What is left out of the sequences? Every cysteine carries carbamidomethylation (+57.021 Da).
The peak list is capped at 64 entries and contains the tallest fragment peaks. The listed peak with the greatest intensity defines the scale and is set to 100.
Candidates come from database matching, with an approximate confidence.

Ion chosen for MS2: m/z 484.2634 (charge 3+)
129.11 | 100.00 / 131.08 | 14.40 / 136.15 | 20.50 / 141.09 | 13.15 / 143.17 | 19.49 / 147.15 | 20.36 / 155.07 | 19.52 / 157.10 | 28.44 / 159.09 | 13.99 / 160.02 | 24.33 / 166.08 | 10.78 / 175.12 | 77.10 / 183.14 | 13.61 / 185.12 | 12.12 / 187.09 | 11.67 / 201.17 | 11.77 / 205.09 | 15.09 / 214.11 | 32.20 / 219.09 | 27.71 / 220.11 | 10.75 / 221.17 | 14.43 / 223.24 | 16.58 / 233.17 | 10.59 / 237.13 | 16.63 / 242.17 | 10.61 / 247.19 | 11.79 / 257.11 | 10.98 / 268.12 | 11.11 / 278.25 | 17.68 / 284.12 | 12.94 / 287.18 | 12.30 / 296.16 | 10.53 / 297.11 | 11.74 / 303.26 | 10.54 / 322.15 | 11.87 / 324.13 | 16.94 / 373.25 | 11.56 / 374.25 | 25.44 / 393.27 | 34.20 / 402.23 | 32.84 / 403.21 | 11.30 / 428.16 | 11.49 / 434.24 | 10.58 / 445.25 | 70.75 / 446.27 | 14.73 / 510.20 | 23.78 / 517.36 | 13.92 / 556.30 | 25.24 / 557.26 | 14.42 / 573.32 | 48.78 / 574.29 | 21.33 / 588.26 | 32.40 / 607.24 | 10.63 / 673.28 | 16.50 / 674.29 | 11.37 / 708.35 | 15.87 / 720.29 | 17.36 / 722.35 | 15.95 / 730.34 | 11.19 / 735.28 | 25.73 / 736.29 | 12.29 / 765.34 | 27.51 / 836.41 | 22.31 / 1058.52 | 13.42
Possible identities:
- [Carbamyl]-LVHGEEGLQAAKR (probable)
Elemental formula: C61H103N21O20; Monoisotopic mass: 1449.7688 Da; Explained intensity: 41%; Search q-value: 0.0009; From protein: Tyrosine--tRNA ligase (tyrS, P0AGK0); Residues: 310-322; Protein's organism: Escherichia coli
Matched peaks: y1 = 175.12, y2 = 303.26, y3 = 374.25, y4 = 445.25, y4²⁺ = 223.24, y5 = 573.32, y5²⁺ = 287.18, y10 = 1058.52, b1 = 157.10, b3 = 393.27, b6 = 708.35, b7 = 765.34, y5-NH3 = 556.30, a1 = 129.11, y4+i = 446.27, y5+i = 574.29

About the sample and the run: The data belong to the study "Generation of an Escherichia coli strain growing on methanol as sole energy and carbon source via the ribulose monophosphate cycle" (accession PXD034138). The sample was sourced from Escherichia coli. Proteins were subjected to digestion with trypsin. Acquired on Orbitrap Fusion Lumos. Fragment masses are of low resolution, good to about 0.5 m/z.